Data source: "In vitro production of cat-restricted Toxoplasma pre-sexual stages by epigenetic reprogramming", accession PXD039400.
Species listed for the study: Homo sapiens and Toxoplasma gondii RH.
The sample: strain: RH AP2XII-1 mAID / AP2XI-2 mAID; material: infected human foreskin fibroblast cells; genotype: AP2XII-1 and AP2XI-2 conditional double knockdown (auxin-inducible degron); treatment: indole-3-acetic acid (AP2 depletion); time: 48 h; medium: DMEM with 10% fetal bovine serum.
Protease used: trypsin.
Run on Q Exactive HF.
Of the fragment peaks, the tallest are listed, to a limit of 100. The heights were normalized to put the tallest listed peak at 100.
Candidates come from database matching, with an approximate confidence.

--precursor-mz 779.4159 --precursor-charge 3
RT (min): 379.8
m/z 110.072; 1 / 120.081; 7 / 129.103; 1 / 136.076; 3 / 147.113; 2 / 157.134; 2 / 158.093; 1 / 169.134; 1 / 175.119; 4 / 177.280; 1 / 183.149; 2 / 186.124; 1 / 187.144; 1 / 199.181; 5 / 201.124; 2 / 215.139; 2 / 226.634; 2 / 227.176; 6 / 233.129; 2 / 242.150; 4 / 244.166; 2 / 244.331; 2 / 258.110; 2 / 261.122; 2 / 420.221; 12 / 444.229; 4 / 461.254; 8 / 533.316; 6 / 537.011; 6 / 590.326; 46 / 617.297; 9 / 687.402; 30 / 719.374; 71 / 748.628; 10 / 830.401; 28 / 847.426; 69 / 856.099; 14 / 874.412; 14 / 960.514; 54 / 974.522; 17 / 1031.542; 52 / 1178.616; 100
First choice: LLMPYLNEAIFALQEGISSAR
Confidence in the match: strong, 90%
Alternatives: -
Mods: none
Molecular formula: C106H170N26O31S
Calculated mass: 2335.2246 Da
Error: +0.5 ppm
Intensity explained: 79%
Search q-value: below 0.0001
Organism: Toxoplasma gondii
Matched peaks: 120.081: F immonium | 136.076: Y immonium | 158.093: y1-NH3 | 175.119: y1 | 199.181: a2 | 201.124: int IS | 227.176: b2 | 233.129: int PY-CO | 242.150: int LQ | 258.110: int QE | 261.122: int PY | 420.221: y4 | 590.326: y6 | 617.297: int PYLNE | 719.374: y7 | 830.401: y8-NH3 | 847.426: y8 | 960.514: y9 | 1031.542: y10 | 1178.616: y11